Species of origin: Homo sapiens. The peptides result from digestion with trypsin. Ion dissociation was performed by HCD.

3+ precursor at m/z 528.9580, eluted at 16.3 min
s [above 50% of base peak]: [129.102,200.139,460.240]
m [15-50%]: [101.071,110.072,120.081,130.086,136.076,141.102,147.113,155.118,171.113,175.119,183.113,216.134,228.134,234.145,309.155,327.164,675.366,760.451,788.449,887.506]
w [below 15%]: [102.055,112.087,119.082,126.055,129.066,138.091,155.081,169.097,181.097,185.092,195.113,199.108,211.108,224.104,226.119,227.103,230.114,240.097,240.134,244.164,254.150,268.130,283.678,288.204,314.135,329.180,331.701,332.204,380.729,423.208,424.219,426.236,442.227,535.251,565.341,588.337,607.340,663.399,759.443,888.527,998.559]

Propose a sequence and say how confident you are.
NLGSPTQVISKPESK
P(correct): 0.99

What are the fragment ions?
101.071 (Imm-Q), 102.055 (Imm-E), 129.102 (y_1-H2O), 130.086 (y_1-NH3), 147.113 (y_1), 171.113 (int. LG), 181.097 (int. PT-H2O), 185.092 (int. SP), 199.108 (int. PT), 200.139 (a_2), 211.108 (b_2-NH3), 216.134 (y_2-H2O), 227.103 (int. PE), 228.134 (b_2), 230.114 (int. TQ), 234.145 (y_2), 268.130 (b_3-NH3), 309.155 (int. PTQ-H2O), 314.135 (int. PES), 327.164 (int. PTQ), 329.180 (y_6-H2O++), 426.236 (int. PTQV), 442.227 (y_4-H2O), 460.240 (y_4), 588.337 (y_5), 607.340 (y_11++), 675.366 (y_6), 788.449 (y_7), 998.559 (y_9-NH3)

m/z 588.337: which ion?
m/z 588.337: y_5, the last 5 residues (KPESK), charge 1+.

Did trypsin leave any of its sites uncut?
Missed sites: 0.

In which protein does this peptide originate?
TERF1-interacting nuclear factor 2 (TINF2, Q9BSI4), residues 292 to 306.

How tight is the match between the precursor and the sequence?
Compared with the calculated m/z (528.9579), the error amounts to +0.2 ppm.